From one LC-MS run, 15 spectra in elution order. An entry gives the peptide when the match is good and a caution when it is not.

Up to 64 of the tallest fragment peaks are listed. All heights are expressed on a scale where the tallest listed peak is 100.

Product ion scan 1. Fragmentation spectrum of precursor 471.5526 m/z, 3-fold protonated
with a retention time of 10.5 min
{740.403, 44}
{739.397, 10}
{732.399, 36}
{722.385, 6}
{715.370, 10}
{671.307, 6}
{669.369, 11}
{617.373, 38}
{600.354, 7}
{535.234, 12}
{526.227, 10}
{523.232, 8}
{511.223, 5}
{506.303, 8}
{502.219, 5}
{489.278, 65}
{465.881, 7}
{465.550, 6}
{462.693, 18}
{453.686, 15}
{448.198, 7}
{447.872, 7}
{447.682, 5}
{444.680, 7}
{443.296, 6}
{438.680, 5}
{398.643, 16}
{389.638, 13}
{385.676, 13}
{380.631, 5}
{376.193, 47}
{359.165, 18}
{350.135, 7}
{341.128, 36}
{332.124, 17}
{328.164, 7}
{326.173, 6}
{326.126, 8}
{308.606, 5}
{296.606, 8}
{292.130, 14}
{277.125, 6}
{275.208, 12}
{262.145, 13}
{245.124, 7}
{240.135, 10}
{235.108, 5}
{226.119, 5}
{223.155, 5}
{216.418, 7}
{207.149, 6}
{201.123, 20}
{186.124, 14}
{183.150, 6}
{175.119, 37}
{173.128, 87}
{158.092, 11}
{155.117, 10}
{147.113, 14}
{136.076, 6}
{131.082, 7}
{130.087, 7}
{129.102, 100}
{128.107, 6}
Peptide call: ASGKPSDDKLNSR and a calcium ion in place of two protons (+37.947 Da), position not fixed by the fragments, highly likely
Matched peaks:
  175.119 y1
  376.193 y3
  489.278 y4
  617.373 y5
  732.399 y6
  535.234 y9++
  671.307 y12++
  447.872 y12+++
  341.128 b7++
  398.643 b8++
  462.693 b9++
  158.092 y1-NH3
  245.124 y2-NH3
  359.165 y3-NH3
  715.370 y6-NH3
  526.227 y9-H2O++
  332.124 b7-H2O++
  389.638 b8-H2O++
  453.686 b9-H2O++
  131.082 a2
  465.550 p-H2O+++
  465.881 p-NH3+++
  186.124 int GK

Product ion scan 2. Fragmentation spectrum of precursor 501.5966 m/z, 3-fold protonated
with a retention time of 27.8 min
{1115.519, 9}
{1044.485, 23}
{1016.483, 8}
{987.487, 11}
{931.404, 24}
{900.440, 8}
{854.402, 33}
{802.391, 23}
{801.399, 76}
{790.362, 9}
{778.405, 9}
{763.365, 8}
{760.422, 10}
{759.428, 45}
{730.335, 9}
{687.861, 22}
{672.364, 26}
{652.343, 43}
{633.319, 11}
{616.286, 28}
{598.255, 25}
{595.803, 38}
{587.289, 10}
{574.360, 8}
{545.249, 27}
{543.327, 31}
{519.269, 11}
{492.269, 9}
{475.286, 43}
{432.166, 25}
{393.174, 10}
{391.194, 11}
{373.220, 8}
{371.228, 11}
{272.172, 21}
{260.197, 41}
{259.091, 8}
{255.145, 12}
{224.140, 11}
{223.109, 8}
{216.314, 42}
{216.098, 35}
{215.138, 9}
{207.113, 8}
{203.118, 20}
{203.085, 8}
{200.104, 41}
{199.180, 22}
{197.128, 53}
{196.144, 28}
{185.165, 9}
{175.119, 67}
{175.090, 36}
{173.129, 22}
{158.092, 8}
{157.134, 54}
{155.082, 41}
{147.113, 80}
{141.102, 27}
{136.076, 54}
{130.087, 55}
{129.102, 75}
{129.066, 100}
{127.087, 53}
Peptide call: GAALC[Carbamidomethyl]RN[Deamidated]GQVSQLK, more likely than not; else GAALC[Carbamidomethyl]RNGQ[Deamidated]VSQLK, less likely
Matched peaks under the best match:
  147.113 y1
  260.197 y2
  475.286 y4
  574.360 y5
  759.428 y7
  595.803 y10++
  652.343 y11++
  687.861 y12++
  129.066 b2
  200.104 b3
  1115.519 b11
  129.102 y1-H2O
  130.087 y1-NH3
  371.228 y3-NH3
  587.289 y10-NH3++
  432.166 int C[Carbamidomethyl]RN[Deamidated]
  545.249 int LC[Carbamidomethyl]RN[Deamidated]

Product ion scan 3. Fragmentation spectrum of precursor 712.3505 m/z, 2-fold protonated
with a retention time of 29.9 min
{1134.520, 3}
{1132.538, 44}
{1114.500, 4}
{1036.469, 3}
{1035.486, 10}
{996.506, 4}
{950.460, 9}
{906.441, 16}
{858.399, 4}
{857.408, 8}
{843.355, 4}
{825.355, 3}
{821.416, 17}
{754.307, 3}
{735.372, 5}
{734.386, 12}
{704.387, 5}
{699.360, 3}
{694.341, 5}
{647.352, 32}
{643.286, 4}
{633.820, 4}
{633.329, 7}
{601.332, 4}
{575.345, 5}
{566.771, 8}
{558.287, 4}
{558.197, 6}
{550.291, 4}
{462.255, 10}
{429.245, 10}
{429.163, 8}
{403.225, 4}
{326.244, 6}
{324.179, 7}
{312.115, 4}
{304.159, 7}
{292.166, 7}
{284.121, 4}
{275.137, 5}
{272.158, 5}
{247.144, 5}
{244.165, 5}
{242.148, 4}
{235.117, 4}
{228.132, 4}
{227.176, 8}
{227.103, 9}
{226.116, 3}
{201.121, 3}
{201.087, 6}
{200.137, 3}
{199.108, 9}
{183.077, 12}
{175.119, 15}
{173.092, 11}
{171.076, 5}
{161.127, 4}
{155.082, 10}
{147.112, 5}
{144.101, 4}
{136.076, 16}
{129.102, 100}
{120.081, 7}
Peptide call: YKPESDELTAE[Methyl]K, highly likely
PTMs: methylation on E11; Molecular formula: C62H98N14O24; Theoretical neutral mass: 1422.6878 Da; Cleavages seen: 8 of 11; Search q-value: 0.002
Matched peaks:
  147.112 y1
  462.255 y4
  575.345 y5
  704.387 y6
  906.441 y8
  1035.486 y9
  1132.538 y10
  566.771 y10++
  292.166 b2
  1134.520 b10
  129.102 y1-H2O
  272.158 y2-H2O
  275.137 b2-NH3
  429.163 int PESD
  136.076 immonium Y

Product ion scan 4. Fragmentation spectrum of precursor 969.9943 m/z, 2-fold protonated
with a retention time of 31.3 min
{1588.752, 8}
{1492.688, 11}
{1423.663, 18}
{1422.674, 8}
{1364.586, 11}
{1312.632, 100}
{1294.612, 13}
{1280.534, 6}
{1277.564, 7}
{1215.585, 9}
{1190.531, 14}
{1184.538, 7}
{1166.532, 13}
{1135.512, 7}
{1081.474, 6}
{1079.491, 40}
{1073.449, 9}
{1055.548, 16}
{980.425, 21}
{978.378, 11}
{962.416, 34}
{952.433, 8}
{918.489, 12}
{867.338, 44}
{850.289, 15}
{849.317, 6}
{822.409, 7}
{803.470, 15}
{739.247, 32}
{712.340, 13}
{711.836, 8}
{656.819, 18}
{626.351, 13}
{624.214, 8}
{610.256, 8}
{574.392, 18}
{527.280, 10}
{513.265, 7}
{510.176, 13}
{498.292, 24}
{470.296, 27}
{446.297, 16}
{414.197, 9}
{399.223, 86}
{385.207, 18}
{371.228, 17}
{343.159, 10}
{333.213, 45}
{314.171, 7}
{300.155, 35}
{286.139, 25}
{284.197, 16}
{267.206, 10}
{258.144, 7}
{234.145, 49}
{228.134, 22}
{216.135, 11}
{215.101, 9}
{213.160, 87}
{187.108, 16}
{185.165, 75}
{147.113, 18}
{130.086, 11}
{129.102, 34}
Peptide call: VLADVQPC[Carbamidomethyl]HDNDKIVSK at M+1, almost certain
PTMs: carbamidomethylation on C8; Molecular formula: C82H136N24O28S; Theoretical neutral mass: 1936.9677 Da; Cleavages seen: 14 of 16; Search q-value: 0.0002
Matched peaks:
  147.113 y1
  234.145 y2
  333.213 y3
  446.297 y4
  574.392 y5
  803.470 y7
  918.489 y8
  1055.548 y9
  1215.585 y10
  1312.632 y11
  656.819 y11++
  213.160 b2
  284.197 b3
  399.223 b4
  498.292 b5
  626.351 b6
  1135.512 b10
  1364.586 b12
  1492.688 b13
  129.102 y1-H2O
  130.086 y1-NH3
  216.135 y2-H2O
  1294.612 y11-H2O
  1422.674 y12-H2O
  1423.663 y12-NH3
  711.836 y12-H2O++
  712.340 y12-NH3++
  1588.752 b14-NH3
  185.165 a2
  371.228 a4
  470.296 a5
  187.108 int VS
  215.101 int DV
  228.134 int VQ
  286.139 int ADV
  300.155 int LAD
  343.159 int DVQ
  414.197 int ADVQ
  510.176 int PC[Carbamidomethyl]HD
  739.247 int PC[Carbamidomethyl]HDND

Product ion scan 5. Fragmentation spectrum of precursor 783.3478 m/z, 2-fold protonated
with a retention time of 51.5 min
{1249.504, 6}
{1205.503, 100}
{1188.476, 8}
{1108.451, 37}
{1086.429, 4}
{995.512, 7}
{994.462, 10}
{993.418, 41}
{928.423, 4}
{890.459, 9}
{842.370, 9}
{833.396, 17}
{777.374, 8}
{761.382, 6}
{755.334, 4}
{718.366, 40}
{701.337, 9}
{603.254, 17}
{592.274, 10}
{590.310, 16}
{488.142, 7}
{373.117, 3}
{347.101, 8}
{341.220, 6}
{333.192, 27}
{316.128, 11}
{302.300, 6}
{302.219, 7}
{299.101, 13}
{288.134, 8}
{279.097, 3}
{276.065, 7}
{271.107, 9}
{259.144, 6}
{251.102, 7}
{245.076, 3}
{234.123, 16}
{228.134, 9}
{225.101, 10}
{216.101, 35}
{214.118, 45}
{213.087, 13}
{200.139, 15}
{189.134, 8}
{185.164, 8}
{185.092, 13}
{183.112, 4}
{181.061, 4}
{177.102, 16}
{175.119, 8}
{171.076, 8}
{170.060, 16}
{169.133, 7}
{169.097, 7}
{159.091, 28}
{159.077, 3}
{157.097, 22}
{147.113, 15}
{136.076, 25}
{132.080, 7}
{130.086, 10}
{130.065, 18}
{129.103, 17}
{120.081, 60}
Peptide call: VGGFPDC[Carbamidomethyl]DQC[Carbamidomethyl]QLR[Methyl], highly likely
PTMs: carbamidomethylation on C7, carbamidomethylation on C10 and methylation on R13; Molecular formula: C64H100N20O22S2; Theoretical neutral mass: 1564.6762 Da; Cleavages seen: 10 of 12; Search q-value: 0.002
Matched peaks:
  189.134 y1
  302.219 y2
  590.310 y4
  718.366 y5
  833.396 y6
  993.418 y7
  1108.451 y8
  1205.503 y9
  603.254 y9++
  157.097 b2
  214.118 b3
  701.337 y5-NH3
  1188.476 y9-NH3
  129.103 a2
  185.092 int PD-CO
  213.087 int PD
  276.065 int DC[Carbamidomethyl]
  373.117 int PDC[Carbamidomethyl]
  488.142 int PDC[Carbamidomethyl]D
  120.081 immonium F

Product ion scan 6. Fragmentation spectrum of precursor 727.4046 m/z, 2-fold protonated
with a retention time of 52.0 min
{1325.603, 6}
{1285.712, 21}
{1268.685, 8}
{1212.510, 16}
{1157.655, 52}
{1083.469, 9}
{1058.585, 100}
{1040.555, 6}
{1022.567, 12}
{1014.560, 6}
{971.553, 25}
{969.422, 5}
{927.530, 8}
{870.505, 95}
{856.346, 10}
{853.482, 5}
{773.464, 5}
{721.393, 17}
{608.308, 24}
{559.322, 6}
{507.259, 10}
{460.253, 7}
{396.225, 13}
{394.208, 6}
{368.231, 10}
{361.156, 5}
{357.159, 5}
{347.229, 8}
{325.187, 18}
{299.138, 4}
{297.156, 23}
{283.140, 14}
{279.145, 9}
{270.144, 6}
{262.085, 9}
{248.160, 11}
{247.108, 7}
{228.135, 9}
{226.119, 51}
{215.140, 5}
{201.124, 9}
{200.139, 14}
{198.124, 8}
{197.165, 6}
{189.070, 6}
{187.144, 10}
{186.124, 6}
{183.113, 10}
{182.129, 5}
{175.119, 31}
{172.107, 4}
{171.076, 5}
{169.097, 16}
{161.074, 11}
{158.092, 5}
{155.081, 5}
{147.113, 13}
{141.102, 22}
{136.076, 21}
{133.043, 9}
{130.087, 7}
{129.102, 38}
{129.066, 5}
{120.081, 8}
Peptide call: APQVSTPTLVE[Methyl]AAR, highly likely
PTMs: methylation on E11; Molecular formula: C63H108N18O21; Theoretical neutral mass: 1452.7936 Da; Cleavages seen: 8 of 13; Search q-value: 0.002
Matched peaks:
  175.119 y1
  460.253 y4
  559.322 y5
  870.505 y8
  971.553 y9
  1058.585 y10
  1157.655 y11
  1285.712 y12
  169.097 b2
  297.156 b3
  396.225 b4
  158.092 y1-NH3
  853.482 y8-NH3
  1268.685 y12-NH3
  279.145 b3-H2O
  141.102 a2
  368.231 a4
  187.144 int TL-CO
  198.124 int PQ-CO
  200.139 int QV-CO
  215.140 int TL
  226.119 int PQ
  228.135 int QV
  325.187 int PQV

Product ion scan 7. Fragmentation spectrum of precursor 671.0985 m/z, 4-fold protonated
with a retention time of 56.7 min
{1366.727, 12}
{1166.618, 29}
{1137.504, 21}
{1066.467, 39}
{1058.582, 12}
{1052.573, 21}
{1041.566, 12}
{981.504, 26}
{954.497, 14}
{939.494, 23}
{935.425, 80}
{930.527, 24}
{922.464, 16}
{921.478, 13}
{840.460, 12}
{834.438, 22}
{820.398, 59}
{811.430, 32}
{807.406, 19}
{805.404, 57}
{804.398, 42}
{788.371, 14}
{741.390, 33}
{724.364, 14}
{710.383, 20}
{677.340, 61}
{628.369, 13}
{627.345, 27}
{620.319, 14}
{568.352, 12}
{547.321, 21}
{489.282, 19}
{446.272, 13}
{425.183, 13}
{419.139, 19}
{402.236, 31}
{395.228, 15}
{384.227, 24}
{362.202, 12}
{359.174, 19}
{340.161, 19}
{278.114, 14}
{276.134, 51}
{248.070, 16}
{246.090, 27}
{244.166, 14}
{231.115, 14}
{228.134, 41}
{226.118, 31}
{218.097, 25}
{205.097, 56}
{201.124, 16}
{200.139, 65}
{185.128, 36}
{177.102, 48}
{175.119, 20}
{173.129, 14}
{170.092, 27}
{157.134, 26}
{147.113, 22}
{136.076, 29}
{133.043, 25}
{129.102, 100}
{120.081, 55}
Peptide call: KTATPQNVNISC[Carbamidomethyl]SLNLQTYTGNKK at M+1, almost certain
PTMs: carbamidomethylation on C12; Molecular formula: C113H190N34O39S; Theoretical neutral mass: 2679.3650 Da; Cleavages seen: 15 of 23; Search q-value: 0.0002
Matched peaks:
  147.113 y1
  446.272 y4
  547.321 y5
  710.383 y6
  811.430 y7
  939.494 y8
  1052.573 y9
  1166.618 y10
  1366.727 y12
  807.406 y14++
  402.236 b4
  627.345 b6
  741.390 b7
  840.460 b8
  954.497 b9
  129.102 y1-H2O
  921.478 y8-H2O
  922.464 y8-NH3
  384.227 b4-H2O
  724.364 b7-NH3
  340.161 int PQN
  133.043 immonium C(cam)
  136.076 immonium Y

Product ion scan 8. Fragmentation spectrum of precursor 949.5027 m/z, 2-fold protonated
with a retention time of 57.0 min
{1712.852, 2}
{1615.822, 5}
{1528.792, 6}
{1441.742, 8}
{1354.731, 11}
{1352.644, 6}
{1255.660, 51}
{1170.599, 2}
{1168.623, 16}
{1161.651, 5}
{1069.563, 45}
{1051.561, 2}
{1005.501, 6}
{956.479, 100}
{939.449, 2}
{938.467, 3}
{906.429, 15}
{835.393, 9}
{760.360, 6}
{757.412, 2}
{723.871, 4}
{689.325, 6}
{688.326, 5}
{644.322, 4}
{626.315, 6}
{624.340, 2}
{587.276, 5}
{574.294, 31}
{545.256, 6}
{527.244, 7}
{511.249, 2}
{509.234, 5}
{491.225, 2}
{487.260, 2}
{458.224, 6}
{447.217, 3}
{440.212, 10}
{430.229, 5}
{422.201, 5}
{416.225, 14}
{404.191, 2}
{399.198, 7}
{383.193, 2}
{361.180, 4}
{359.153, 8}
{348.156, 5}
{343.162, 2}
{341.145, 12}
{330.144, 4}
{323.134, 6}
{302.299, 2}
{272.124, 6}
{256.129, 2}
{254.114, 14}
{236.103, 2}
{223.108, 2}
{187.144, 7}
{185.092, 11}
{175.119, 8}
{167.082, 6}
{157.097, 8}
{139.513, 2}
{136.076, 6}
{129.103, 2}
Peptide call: LAPSSSVSVLPVADSAPGSR at M+1, almost certain
PTMs: none; Molecular formula: C81H137N23O29; Theoretical neutral mass: 1895.9953 Da; Cleavages seen: 14 of 19; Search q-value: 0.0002
Matched peaks:
  175.119 y1
  416.225 y4
  487.260 y5
  574.294 y6
  689.325 y7
  760.360 y8
  956.479 y10
  1069.563 y11
  1168.623 y12
  1255.660 y13
  1354.731 y14
  1441.742 y15
  1528.792 y16
  1615.822 y17
  399.198 y4-NH3
  938.467 y10-H2O
  939.449 y10-NH3
  1051.561 y11-H2O
  624.340 b7-H2O
  157.097 int PS-CO
  167.082 int PS-H2O
  185.092 int PS
  254.114 int PSS-H2O
  256.129 int APS
  272.124 int PSS
  343.162 int APSS
  359.153 int PSSS
  383.193 int PVAD
  458.224 int PSSSV
  545.256 int PSSSVS

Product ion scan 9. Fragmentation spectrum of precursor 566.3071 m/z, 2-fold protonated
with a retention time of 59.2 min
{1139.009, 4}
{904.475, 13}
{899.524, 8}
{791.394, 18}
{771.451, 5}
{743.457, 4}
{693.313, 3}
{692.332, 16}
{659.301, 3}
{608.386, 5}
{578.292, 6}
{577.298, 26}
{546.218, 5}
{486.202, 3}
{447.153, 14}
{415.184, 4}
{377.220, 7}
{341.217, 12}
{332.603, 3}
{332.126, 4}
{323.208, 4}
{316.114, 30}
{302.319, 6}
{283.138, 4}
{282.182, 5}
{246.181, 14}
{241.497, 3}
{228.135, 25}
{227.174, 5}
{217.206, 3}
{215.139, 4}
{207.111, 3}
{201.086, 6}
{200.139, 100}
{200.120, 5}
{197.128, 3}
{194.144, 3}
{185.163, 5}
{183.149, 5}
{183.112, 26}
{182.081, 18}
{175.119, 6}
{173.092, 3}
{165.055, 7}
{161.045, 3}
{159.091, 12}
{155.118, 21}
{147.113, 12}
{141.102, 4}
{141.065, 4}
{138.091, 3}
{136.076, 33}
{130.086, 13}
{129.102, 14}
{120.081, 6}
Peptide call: NLLVDGE[Methyl]MVK, highly likely
PTMs: methylation on E7; Molecular formula: C49H86N12O16S; Theoretical neutral mass: 1130.6005 Da; Cleavages seen: 7 of 9; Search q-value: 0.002
Matched peaks:
  147.113 y1
  246.181 y2
  377.220 y3
  577.298 y5
  692.332 y6
  791.394 y7
  904.475 y8
  228.135 b2
  341.217 b3
  129.102 y1-H2O
  130.086 y1-NH3
  323.208 b3-H2O
  200.139 a2
  173.092 int GE[Methyl]-CO
  201.086 int GE[Methyl]
  227.174 int LL
  316.114 int DGE[Methyl]
  332.126 int GE[Methyl]M
  415.184 int VDGE[Methyl]
  447.153 int DGE[Methyl]M

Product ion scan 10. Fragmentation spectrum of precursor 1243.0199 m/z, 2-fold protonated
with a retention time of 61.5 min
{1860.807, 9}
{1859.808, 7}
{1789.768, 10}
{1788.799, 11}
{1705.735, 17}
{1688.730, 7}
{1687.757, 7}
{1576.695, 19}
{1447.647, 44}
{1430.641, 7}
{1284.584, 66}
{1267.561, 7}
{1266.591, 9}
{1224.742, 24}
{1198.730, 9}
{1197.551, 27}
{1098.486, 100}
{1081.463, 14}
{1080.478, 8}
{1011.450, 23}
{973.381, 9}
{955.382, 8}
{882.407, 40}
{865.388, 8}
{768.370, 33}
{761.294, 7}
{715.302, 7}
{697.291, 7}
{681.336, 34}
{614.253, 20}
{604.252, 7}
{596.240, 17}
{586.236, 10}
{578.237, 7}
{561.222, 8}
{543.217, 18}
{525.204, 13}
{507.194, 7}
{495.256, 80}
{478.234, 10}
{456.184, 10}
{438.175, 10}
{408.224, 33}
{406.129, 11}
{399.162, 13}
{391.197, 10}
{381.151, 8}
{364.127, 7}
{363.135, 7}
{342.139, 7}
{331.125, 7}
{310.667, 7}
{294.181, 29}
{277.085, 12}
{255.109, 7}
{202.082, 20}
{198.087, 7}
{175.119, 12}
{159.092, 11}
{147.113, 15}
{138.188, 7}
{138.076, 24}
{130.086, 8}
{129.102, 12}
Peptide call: AGGSGSGSAM[Oxidation]EEYSVSENSWSNFK at M+1, almost certain
PTMs: oxidation on M10; Molecular formula: C103H150N28O42S; Theoretical neutral mass: 2483.0183 Da; Cleavages seen: 15 of 23; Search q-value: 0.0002
Matched peaks:
  147.113 y1
  294.181 y2
  408.224 y3
  495.256 y4
  681.336 y5
  768.370 y6
  882.407 y7
  1011.450 y8
  1098.486 y9
  1197.551 y10
  1284.584 y11
  1447.647 y12
  1576.695 y13
  1705.735 y14
  561.222 b8
  129.102 y1-H2O
  130.086 y1-NH3
  391.197 y3-NH3
  478.234 y4-NH3
  865.388 y7-NH3
  1080.478 y9-H2O
  1081.463 y9-NH3
  1267.561 y11-NH3
  1859.808 y16-CH4SO
  255.109 b4-H2O
  399.162 b6-H2O
  456.184 b7-H2O
  543.217 b8-H2O
  614.253 b9-H2O
  715.302 b10-CH4SO
  761.294 b10-H2O
  973.381 b12-CH4SO
  202.082 int NS
  277.085 int M[Oxidation]E
  331.125 int SEN
  363.135 int GSAM[Oxidation]
  406.129 int M[Oxidation]EE
  159.092 immonium W
  1860.807 y16-CH4SO M+1

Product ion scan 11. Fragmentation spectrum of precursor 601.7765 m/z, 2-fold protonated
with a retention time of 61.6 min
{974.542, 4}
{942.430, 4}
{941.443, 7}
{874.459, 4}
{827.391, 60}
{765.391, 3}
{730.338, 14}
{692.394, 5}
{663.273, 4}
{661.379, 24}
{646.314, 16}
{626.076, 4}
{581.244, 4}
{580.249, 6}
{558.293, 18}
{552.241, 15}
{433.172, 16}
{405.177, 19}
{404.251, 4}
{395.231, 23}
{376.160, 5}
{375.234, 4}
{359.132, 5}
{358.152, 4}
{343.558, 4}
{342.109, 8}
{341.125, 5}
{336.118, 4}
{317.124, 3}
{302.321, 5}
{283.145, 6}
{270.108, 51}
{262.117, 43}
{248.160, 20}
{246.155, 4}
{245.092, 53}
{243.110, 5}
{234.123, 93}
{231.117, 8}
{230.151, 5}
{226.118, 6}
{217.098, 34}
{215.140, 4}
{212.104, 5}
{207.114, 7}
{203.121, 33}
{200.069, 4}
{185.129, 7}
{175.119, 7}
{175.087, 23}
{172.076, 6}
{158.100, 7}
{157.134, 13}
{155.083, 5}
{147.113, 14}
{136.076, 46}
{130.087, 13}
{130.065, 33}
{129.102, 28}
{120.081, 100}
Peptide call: NFNPGN[Deamidated]YFTK, almost certain
PTMs: deamidation on N6; Molecular formula: C56H75N13O17; Theoretical neutral mass: 1201.5404 Da; Cleavages seen: 7 of 9; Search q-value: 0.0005
Matched peaks:
  147.113 y1
  248.160 y2
  395.231 y3
  558.293 y4
  730.338 y6
  827.391 y7
  941.443 y8
  262.117 b2
  376.160 b3
  129.102 y1-H2O
  130.087 y1-NH3
  230.151 y2-H2O
  245.092 b2-NH3
  358.152 b3-H2O
  359.132 b3-NH3
  234.123 a2
  155.083 int PG
  212.104 int NP
  270.108 int PGN[Deamidated]
  336.118 int GN[Deamidated]Y
  433.172 int PGN[Deamidated]Y
  120.081 immonium F
  136.076 immonium Y

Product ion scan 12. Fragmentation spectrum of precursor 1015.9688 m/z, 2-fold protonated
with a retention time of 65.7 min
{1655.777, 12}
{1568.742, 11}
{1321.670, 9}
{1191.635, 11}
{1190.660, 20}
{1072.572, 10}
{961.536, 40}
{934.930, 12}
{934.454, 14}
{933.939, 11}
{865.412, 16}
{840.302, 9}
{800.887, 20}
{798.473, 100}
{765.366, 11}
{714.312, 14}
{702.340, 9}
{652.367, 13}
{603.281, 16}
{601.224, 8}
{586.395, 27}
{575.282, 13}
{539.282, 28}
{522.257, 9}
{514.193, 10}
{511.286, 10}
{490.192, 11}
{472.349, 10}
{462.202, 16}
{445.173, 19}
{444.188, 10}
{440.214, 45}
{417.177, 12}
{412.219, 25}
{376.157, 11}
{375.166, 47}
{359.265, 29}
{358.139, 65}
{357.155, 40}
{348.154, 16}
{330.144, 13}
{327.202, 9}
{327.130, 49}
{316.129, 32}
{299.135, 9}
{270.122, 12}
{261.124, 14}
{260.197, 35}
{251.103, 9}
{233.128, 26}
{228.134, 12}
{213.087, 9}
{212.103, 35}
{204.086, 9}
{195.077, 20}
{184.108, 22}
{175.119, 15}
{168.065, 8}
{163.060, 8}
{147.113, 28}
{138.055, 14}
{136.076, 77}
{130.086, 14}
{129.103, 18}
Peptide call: NPYSSC[Carbamidomethyl]MTQYPDNIVLK at M+1, almost certain
PTMs: carbamidomethylation on C6; Molecular formula: C88H136N22O29S2; Theoretical neutral mass: 2028.9285 Da; Cleavages seen: 11 of 16; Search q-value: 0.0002
Matched peaks:
  147.113 y1
  260.197 y2
  359.265 y3
  472.349 y4
  586.395 y5
  798.473 y7
  961.536 y8
  1568.742 y13
  1655.777 y14
  212.103 b2
  375.166 b3
  462.202 b4
  840.302 b7
  129.103 y1-H2O
  130.086 y1-NH3
  1072.572 y9-NH3
  195.077 b2-NH3
  357.155 b3-H2O
  358.139 b3-NH3
  444.188 b4-H2O
  445.173 b4-NH3
  184.108 a2
  213.087 int PD
  228.134 int NI
  233.128 int PY-CO
  251.103 int YS
  261.124 int PY
  327.130 int PDN
  327.202 int NIV
  330.144 int PYS-H2O
  348.154 int PYS
  440.214 int PDNI
  490.192 int YPDN
  539.282 int PDNIV
  652.367 int PDNIVL
  136.076 immonium Y

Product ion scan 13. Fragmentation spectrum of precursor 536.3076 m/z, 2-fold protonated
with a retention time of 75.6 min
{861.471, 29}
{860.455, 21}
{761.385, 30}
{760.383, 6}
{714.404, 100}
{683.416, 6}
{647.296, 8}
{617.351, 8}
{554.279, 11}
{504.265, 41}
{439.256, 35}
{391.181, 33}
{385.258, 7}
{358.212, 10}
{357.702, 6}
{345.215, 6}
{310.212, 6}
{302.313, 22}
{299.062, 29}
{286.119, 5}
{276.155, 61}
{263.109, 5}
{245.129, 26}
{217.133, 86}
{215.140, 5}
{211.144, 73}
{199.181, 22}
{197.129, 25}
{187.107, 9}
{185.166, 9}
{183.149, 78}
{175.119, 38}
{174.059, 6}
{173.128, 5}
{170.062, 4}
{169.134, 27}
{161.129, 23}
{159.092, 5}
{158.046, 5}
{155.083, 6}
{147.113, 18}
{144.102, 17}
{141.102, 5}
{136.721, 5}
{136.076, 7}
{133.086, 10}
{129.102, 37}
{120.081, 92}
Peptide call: no peptide assigned

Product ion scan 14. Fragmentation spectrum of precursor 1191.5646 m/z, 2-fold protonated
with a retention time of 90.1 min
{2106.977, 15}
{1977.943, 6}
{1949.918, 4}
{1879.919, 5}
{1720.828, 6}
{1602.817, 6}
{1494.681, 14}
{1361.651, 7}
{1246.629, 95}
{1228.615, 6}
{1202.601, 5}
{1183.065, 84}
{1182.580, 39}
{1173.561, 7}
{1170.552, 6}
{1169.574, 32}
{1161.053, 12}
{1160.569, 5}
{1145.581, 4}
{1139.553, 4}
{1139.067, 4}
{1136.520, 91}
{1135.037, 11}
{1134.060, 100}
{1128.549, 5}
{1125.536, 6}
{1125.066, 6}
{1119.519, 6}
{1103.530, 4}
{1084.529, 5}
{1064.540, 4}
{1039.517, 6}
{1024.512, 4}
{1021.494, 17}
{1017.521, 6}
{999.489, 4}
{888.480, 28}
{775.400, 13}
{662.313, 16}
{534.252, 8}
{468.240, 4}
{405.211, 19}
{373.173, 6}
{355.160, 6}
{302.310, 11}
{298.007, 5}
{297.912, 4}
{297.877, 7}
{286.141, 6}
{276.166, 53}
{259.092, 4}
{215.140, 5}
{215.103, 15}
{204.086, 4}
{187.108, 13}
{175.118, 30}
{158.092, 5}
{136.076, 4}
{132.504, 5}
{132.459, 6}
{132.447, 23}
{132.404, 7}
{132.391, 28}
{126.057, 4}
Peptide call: no reliable match

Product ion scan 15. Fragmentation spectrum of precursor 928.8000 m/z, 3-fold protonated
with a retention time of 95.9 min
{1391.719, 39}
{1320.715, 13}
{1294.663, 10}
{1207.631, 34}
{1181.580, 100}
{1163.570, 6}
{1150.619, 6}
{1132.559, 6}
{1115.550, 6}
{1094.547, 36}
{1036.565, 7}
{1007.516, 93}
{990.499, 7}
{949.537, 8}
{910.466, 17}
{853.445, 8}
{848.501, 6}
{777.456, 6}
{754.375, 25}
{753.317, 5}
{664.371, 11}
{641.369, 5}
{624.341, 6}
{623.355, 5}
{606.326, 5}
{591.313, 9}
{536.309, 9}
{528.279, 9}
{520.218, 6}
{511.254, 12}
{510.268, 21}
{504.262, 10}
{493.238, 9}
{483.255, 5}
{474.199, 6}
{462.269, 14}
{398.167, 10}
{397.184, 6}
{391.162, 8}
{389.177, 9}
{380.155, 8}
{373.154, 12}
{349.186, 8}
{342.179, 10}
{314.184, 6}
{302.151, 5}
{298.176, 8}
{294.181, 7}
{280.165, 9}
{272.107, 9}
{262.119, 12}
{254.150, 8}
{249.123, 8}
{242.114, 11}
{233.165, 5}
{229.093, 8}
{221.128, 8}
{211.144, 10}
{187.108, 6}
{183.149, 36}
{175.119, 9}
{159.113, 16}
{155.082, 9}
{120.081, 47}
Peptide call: SVGGNLITFDGAFNPISSPGVYELSSR, almost certain
PTMs: none; Molecular formula: C124H190N32O41; Theoretical neutral mass: 2783.3766 Da; Cleavages seen: 16 of 26; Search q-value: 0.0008
Matched peaks:
  175.119 y1
  349.186 y3
  462.269 y4
  591.313 y5
  754.375 y6
  853.445 y7
  910.466 y8
  1007.516 y9
  504.262 y9++
  1094.547 y10
  1181.580 y11
  1294.663 y12
  1391.719 y13
  187.108 b2
  528.279 b6
  641.369 b7
  1132.559 b12
  990.499 y9-NH3
  1163.570 y11-H2O
  397.184 b5-H2O
  398.167 b5-NH3
  510.268 b6-H2O
  511.254 b6-NH3
  623.355 b7-H2O
  624.341 b7-NH3
  1115.550 b12-NH3
  159.113 a2
  155.082 int PG
  183.149 int PI-CO
  211.144 int PI
  221.128 int TF-CO
  229.093 int GGN
  242.114 int SPG
  249.123 int TF
  254.150 int PGV
  262.119 int FN
  280.165 int PIS-H2O
  298.176 int PIS
  342.179 int GGNL
  391.162 int FDGA
  120.081 immonium F

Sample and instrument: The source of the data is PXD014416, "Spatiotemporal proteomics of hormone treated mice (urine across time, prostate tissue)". Biological source: Mus musculus. Sample details: material: prostate; treatment: untreated; time: 8 weeks. Enzyme: trypsin. The spectra come from Q Exactive, and fragmentation was by HCD.